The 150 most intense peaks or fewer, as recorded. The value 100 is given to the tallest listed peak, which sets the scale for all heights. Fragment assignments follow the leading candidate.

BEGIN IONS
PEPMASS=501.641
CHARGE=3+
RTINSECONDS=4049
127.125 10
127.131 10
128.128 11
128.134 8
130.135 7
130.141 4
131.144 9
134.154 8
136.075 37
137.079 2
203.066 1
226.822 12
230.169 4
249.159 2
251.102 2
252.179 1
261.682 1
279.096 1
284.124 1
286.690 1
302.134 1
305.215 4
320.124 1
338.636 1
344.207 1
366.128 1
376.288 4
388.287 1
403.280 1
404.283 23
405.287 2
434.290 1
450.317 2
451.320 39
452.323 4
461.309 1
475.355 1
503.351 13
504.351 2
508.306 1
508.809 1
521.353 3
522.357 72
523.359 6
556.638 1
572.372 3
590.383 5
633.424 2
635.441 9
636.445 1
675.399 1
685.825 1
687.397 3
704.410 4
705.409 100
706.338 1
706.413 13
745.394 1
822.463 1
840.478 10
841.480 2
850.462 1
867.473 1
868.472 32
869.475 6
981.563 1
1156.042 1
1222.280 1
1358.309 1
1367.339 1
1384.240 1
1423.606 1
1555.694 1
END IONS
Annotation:
  127.125 reporter ion
  127.131 reporter ion
  128.128 reporter ion
  128.134 reporter ion
  130.135 reporter ion
  130.141 reporter ion
  131.144 reporter ion
  134.154 reporter ion
  136.075 immonium Y
  137.079 immonium Y+i
  203.066 int(SD)
  251.102 int(DY-CO)
  261.682 y2^2
  279.096 int(DY)
  284.124 int(VSD-H2O)
  302.134 int(VSD)
  305.215 whole tag
  366.128 int(SDY)
  376.288 a1
  404.283 b1
  405.287 b1+i
  434.290 y1-NH3
  451.320 y1
  452.323 y1+i
  475.355 a2
  503.351 b2
  504.351 b2+i
  522.357 y2
  523.359 y2+i
  572.372 b3-H2O
  590.383 b3
  635.441 y3
  636.445 y3+i
  687.397 b4-H2O
  705.409 b4
  706.413 b4+i
  840.478 a5
  841.480 a5+i
  850.462 b5-H2O
  868.472 b5
  869.475 b5+i
  981.563 b6
Hits:
- [TMTpro]-VVSDYLAK[TMTpro], very high, 99%
PTMs: a TMTpro tag on the N-terminus and a TMTpro tag on K8; Theoretical neutral mass: 1501.9001 Da; Backbone bonds with an ion: 7 of 7; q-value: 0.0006; Measured neutral mass: 1501.901 Da

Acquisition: Enzymatic digestion was performed using trypsin. Data were collected on Orbitrap Fusion Lumos.